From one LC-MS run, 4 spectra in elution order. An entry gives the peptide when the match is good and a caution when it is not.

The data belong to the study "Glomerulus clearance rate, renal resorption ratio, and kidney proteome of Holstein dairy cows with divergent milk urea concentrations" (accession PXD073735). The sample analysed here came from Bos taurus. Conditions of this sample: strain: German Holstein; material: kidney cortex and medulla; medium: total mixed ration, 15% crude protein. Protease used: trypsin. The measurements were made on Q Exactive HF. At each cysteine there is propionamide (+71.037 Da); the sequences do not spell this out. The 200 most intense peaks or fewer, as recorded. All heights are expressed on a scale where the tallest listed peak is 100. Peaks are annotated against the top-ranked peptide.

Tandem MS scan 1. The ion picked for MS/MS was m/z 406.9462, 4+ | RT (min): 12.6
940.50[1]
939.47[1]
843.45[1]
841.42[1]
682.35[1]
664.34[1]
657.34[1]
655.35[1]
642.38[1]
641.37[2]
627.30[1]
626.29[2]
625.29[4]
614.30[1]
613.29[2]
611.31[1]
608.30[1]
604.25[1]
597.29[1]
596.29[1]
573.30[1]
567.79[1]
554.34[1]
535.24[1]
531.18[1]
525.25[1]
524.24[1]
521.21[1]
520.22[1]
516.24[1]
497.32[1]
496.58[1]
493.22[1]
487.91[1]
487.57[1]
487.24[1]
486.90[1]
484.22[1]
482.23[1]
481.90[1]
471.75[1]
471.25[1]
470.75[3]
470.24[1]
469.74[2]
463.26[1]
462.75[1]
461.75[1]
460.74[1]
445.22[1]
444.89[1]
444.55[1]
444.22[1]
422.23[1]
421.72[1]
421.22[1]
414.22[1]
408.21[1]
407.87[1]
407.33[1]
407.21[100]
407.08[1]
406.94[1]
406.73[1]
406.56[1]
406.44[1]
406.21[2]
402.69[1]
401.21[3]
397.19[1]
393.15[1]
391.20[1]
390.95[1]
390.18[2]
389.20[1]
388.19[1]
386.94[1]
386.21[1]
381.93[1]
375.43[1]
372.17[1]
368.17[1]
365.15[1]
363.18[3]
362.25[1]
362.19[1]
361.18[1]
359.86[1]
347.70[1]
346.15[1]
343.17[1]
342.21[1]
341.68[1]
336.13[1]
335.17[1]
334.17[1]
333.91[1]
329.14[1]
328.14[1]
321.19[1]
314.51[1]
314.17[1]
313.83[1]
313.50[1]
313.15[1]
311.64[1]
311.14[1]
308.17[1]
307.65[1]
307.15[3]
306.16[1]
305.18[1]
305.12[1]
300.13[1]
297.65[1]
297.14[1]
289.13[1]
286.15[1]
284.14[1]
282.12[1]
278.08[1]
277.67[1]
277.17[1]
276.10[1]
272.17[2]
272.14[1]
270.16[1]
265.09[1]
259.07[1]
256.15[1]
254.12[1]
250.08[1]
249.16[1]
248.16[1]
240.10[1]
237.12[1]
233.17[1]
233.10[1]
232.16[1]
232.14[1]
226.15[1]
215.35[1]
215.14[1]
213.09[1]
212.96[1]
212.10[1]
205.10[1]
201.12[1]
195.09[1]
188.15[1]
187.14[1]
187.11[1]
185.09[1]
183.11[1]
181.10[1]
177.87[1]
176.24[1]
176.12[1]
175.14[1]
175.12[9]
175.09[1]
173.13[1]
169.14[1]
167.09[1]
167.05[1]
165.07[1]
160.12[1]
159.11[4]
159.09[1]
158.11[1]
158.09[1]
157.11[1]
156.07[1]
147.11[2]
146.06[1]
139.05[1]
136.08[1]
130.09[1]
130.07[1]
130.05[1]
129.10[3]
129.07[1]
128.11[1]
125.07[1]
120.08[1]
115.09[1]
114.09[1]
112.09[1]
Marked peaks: 175.12 = y1 +R | 272.17 = y2 +P | 497.32 = y4 +PK | 249.16 = y4(2+) | 554.34 = y5 +G | 277.67 = y5(2+) | 641.37 = y6 +S | 321.19 = y6(2+) | 843.45 = y7 +W[Oxidation] | 940.50 = y8 +P | 470.75 = y8(2+) | 314.17 = y8(3+) | 359.86 = y9(3+) +H | 567.79 = y10(2+) +G | 611.31 = y11(2+) +S | 306.16 = y11(4+) | 276.10 = b2 +M[Oxidation]Q | 484.22 = b13(3+) | 157.11 = y1-H2O | 158.09 = y1-NH3 | 461.75 = y8-H2O(2+) | 212.10 = b2-CH4SO | 259.07 = b2-NH3 | 531.18 = b5-NH3 | 604.25 = b11-H2O(2+) | 390.95 = p-CH4SO(4+) | 402.69 = p-NH3(4+) | 406.94 = p(4+) | 282.12 = SGH internal | 112.09 = imm. R-NH3 | 159.09 = imm. W | 176.12 = y1 isotope | 314.51 = y8(3+) isotope | 391.20 = p-CH4SO(4+) isotope | 471.25 = y8(2+) isotope | 471.75 = y8(2+) 2nd isotope | 642.38 = y6 isotope
Best candidate: M[Oxidation]QQSGHPW[Oxidation]SGPKPR
Conf.: 0.50
Lower-ranked matches: M[Oxidation]QQSGHP[Oxidation]WSGPKPR (0.25)
Localization is not certain.
Precursor neutral mass: 1623.756 Da

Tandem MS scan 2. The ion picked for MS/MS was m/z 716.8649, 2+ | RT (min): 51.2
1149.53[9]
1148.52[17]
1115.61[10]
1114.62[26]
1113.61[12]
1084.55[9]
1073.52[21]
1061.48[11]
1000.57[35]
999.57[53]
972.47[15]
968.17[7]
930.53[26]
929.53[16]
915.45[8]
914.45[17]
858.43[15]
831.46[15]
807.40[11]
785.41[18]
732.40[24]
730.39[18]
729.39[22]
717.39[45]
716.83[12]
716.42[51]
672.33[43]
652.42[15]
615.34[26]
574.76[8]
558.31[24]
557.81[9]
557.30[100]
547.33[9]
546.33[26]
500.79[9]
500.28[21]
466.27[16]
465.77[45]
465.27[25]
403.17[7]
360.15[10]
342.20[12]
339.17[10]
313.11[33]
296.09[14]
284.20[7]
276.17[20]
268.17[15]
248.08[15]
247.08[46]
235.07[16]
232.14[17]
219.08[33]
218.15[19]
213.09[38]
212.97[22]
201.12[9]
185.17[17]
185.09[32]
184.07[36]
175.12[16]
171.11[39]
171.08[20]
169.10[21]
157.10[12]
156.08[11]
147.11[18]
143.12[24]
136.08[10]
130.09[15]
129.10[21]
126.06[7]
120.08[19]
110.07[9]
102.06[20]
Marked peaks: 175.12 = y1 +R | 232.14 = y2 +G | 557.30 = y5 +PVE | 672.33 = y6 +D | 785.41 = y7 +L | 914.45 = y8 +E | 1061.48 = y9 +M[Oxidation] | 1148.52 = y10 +S | 574.76 = y10(2+) | 171.11 = b2 +AV | 284.20 = b3 +L | 972.47 = b9 | 143.12 = a2 | 102.06 = imm. E | 558.31 = y5 isotope | 915.45 = y8 isotope | 1149.53 = y10 isotope
Best candidate: AVLSM[Oxidation]ELDPVEGR at M+1
Conf.: 0.99
Modified residues: oxidation on M5 | Share of listed intensity explained: 25% | Taxon: Bos taurus | Precursor neutral mass: 1431.715 Da (M+1 peak)

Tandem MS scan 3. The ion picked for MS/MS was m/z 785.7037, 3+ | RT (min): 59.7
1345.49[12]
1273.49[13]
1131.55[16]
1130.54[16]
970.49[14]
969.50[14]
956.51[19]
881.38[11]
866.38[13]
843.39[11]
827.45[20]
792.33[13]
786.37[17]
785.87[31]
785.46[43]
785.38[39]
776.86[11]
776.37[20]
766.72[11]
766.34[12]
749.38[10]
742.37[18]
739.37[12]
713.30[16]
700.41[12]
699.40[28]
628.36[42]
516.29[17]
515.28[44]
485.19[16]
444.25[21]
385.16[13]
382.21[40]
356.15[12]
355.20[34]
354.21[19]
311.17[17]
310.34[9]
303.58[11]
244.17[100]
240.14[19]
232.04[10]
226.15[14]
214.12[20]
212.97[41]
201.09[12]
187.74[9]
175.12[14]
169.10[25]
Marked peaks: 244.17 = y2 +PK | 444.25 = y4 +AE | 515.28 = y5 +A | 628.36 = y6 +L | 699.40 = y7 +A | 827.45 = y8 +Q | 956.51 = y9 +E | 1130.54 = y10 +C | 214.12 = b3 +AAA | 311.17 = b4 +P | 382.21 = b5 +A | 866.38 = b9 | 226.15 = y2-H2O | 355.20 = y3-H2O | 354.21 = a5 | 169.10 = AP internal | 201.09 = AE internal | 240.14 = AAP internal | 356.15 = PEE internal | 485.19 = PEEE internal | 713.30 = PEEELD internal | 516.29 = y5 isotope | 1131.55 = y10 isotope
Best candidate: AAAPAPEEELDECEQALAAEPK at M+2
Conf.: 0.99
Modified residues: only the fixed ones | Share of listed intensity explained: 57% | Precursor neutral mass: 2354.089 Da (M+2 peak)

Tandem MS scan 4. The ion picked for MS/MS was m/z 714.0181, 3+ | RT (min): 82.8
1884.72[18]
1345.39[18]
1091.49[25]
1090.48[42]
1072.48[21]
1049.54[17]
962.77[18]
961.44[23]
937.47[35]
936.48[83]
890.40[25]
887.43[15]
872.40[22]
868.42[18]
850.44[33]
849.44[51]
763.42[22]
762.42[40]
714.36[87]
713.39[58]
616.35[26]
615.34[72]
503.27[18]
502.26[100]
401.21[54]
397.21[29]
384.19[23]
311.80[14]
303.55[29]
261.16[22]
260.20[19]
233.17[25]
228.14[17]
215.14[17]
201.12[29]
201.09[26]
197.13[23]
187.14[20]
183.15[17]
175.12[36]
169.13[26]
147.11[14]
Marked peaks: 175.12 = y1 +R | 401.21 = y3 +PE | 502.26 = y4 +T | 615.34 = y5 +L | 762.42 = y6 +F | 849.44 = y7 +S | 936.48 = y8 +S | 261.16 = b2 +LF | 890.40 = b8 | 961.44 = b9 +A | 1090.48 = b10 +E | 384.19 = y3-NH3 | 872.40 = b8-H2O | 1072.48 = b10-H2O | 233.17 = a2 | 169.13 = PV-CO internal | 187.14 = LT-CO internal | 197.13 = PV internal | 201.09 = AE internal | 201.12 = LS internal | 215.14 = LT internal | 397.21 = PVAE internal | 503.27 = y4 isotope | 616.35 = y5 isotope | 763.42 = y6 isotope | 850.44 = y7 isotope | 1091.49 = b10 isotope
Best candidate: LFGDSCPVAELSSFLTPER at M+1
Conf.: 0.99
Modified residues: only the fixed ones | Share of listed intensity explained: 70% | Taxon: Bos taurus | Precursor neutral mass: 2139.032 Da (M+1 peak)